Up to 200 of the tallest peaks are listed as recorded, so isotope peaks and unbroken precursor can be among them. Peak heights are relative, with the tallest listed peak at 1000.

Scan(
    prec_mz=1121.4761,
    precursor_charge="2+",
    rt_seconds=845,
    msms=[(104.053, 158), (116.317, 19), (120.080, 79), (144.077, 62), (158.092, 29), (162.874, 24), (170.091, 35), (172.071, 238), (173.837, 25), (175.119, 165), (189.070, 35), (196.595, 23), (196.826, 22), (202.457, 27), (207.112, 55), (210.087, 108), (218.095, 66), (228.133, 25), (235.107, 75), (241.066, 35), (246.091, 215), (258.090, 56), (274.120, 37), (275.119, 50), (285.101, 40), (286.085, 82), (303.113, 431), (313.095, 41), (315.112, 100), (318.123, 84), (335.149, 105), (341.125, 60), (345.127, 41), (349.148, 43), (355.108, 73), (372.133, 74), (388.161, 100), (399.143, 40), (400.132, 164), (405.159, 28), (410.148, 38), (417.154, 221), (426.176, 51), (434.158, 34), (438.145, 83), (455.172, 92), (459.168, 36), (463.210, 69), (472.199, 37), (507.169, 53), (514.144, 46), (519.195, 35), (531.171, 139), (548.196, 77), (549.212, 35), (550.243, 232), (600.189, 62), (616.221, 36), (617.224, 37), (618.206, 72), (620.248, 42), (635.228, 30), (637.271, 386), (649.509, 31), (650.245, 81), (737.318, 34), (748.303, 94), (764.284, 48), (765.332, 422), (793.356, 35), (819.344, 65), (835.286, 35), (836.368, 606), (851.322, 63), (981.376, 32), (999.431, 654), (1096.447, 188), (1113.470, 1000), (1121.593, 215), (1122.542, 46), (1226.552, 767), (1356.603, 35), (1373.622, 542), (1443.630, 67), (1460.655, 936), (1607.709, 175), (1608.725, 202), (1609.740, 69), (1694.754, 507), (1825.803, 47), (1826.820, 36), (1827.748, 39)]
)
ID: NGMNMSFSFLNYAQSSQC(cam)R (99%)
PTMs: carbamidomethylation on C18
Mass error: -1.1 ppm
Intensity explained: 83%
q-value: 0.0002
Residues the ladder does not order: N1-G2
Fragment assignments: imm M 104.053, imm F 120.080, a2 144.077, y1-NH3 158.092, b2 172.071, y1 175.119, int. GM 189.070, int. SF-CO 207.112, int. MN-CO 218.095, int. LN 228.133, int. SF 235.107, int. MN 246.091, a3 275.119, b3-H2O 285.101, b3-NH3 286.085, b3 303.113, y2-NH3 318.123, y2 335.149, int. NYA 349.148, b4-H2O 399.143, b4-NH3 400.132, b4 417.154, y3 463.210, b5-NH3 531.171, b5 548.196, y4 550.243, b6-H2O 617.224, b6-NH3 618.206, y5-NH3 620.248, b6 635.228, y5 637.271, y6-NH3 748.303, b7-H2O 764.284, y6 765.332, y7-NH3 819.344, y7 836.368, b8-H2O 851.322, y8 999.431, y9-NH3 1096.447, y9 1113.470, y10 1226.552, y11-NH3 1356.603, y11 1373.622, y12-NH3 1443.630, y12 1460.655, y13 1607.709, y13 isotope 1608.725, y13 2nd isotope 1609.740, y14 1694.754, y15 1825.803, y15 isotope 1826.820

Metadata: The protease used was trypsin. Spectrometer: Orbitrap Fusion Lumos.